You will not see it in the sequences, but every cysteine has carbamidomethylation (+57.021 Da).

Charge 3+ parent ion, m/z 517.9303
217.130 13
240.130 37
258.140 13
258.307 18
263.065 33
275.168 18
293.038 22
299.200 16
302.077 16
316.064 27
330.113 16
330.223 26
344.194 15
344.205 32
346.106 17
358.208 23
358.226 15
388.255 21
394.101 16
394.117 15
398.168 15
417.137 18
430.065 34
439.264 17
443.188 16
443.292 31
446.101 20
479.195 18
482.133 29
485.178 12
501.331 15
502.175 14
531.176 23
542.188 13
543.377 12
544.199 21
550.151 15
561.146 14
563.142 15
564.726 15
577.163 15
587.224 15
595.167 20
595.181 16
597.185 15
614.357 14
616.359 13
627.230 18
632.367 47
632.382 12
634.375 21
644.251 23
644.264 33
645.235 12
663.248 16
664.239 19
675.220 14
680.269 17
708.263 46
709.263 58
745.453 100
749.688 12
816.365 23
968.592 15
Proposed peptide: M[+15.9949]DMSNIVLMLIQK
How sure: 80%
Alternatives: MDM[+15.9949]SNIVLMLIQK - 15%
Labelled peaks (top candidate): 258.140 is y2-NH3, 263.065 is b2, 275.168 is y2, 344.194 is VLM internal, 388.255 is y3, 394.117 is b3, 417.137 is b4-CH4SO, 501.331 is y4, 577.163 is b5-H2O, 595.181 is b5, 632.382 is y5, 644.264 is b6-CH4SO, 680.269 is a6, 708.263 is b6, 745.453 is y6

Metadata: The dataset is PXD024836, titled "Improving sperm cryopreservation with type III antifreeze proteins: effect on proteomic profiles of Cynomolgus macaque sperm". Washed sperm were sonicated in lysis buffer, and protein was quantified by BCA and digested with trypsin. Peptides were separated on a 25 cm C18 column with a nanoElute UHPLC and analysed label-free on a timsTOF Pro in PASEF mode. The sample: organism: Macaca fascicularis; material: sperm. Proteolysis: trypsin. Note that the instrument was timsTOF Pro.